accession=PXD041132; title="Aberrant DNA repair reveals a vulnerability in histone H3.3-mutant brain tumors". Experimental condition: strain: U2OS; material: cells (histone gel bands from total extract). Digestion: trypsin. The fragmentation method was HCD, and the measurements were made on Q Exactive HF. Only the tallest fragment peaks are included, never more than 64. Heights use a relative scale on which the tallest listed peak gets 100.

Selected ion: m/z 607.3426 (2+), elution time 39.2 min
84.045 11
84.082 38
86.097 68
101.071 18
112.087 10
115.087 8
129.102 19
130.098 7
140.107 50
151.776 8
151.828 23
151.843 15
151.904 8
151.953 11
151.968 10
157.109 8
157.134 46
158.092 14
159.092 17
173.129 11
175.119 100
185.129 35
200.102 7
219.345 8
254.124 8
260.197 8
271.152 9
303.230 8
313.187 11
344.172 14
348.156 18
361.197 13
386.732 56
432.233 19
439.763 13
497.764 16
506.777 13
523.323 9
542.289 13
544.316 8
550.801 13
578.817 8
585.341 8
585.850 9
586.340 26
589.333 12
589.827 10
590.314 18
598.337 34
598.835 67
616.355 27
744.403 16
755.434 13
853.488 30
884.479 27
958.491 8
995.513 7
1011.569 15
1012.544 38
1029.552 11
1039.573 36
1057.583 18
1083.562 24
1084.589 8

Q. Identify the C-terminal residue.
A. Arginine, written R.

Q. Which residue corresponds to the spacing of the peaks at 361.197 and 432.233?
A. gap=71.036; residue=alanine (A); residue mass=71.037

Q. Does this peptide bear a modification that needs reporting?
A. Yes. Reportable: propionylation on K6.

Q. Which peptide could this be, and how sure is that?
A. LAQERK[Propionyl]AWR
Chance of being right: 0.90

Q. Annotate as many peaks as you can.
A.
175.12,y1
86.10,L/I immonium
598.84,precursor-NH3^2
386.73,y5^2
157.13,a2
1012.54,y7-NH3
1039.57,b8
185.13,b2
598.34,b5
853.49,b7
616.36,y4
884.48,y6-NH3
1083.56,y8-NH3
432.23,y3
101.07,Q immonium
159.09,W immonium
1011.57,a8
344.17,y2-NH3
158.09,y1-NH3
755.43,y5-NH3
542.29,y8-NH3^2
361.20,y2
550.80,y8^2
84.05,E-H2O immonium
1029.55,y7
313.19,b3
112.09,R-NH3 immonium
157.11,y1-H2O
200.10,AQ internal

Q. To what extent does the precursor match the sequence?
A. The computed m/z is 607.3436; the error is therefore -1.7 ppm.